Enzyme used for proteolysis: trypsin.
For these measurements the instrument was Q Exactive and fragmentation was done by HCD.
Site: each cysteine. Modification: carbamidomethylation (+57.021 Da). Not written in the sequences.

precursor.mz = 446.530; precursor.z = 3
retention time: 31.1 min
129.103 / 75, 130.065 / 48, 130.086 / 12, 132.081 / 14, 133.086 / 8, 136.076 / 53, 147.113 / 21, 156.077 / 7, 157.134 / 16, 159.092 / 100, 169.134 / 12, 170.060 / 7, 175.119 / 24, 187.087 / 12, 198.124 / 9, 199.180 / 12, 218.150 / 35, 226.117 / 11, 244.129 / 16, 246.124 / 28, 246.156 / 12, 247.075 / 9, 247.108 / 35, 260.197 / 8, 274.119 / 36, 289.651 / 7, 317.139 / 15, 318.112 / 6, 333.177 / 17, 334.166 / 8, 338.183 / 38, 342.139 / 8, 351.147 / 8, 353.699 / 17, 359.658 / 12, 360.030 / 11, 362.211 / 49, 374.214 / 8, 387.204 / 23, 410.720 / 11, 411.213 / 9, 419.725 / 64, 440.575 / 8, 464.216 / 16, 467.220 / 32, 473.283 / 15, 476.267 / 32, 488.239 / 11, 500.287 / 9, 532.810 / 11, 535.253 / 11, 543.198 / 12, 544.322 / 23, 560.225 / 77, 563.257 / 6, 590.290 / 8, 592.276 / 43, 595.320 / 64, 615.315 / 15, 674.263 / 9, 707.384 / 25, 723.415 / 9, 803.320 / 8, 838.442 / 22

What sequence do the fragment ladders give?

Precursor neutral mass is 1336.568 Da (m/z 446.530, charge state 3+).

y series (read from the C-terminus; start 19.018, water plus a proton):
y1 147.113: +128.095 = K
y2 218.150: +71.037 = A
y3 333.177: +115.027 = D
y4 464.216: +131.039 = M
y5 535.253: +71.037 = A
y6 592.276: +57.023 = G
The gap from the last y ion to the whole peptide (MH+) is 745.30, which corresponds to a gap of unknown composition

In the b series, reading runs from the N-terminus and begins at a proton (1.007):
b2 317.139: +316.132 = a gap that may be C(+57.02) + R (this step gives no order)
b4 560.225: +243.086 = a gap that may be D + Q, or E + N, or G + W (this step gives no order)
b6 803.320: +243.095 = a gap that may be D + Q, or E + N, or G + W (this step gives no order)

Given the precursor mass, the b ion at 560.225 and the y ion at 592.276 break bonds that are 186.08 apart: W

Reading, N- to C-terminus: (316.132 Da)(243.086 Da)WGAMDAK (unresolved stretches are given as masses).

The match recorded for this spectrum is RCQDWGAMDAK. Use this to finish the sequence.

316.132 Da is RC(cam), whose residues add up to 316.132.
243.086 Da is QD, whose residues add up to 243.086.
Peptide mass: 1336.565 Da (calculated).

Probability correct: 0.99
Fragment ions:
159.092,immonium W
560.225,b4
129.103,y1-H2O
592.276,y6
218.150,y2
147.113,y1
333.177,y3
464.216,y4
317.139,b2
543.198,b4-NH3
130.086,y1-NH3
535.253,y5
803.320,b6
318.112,int AMD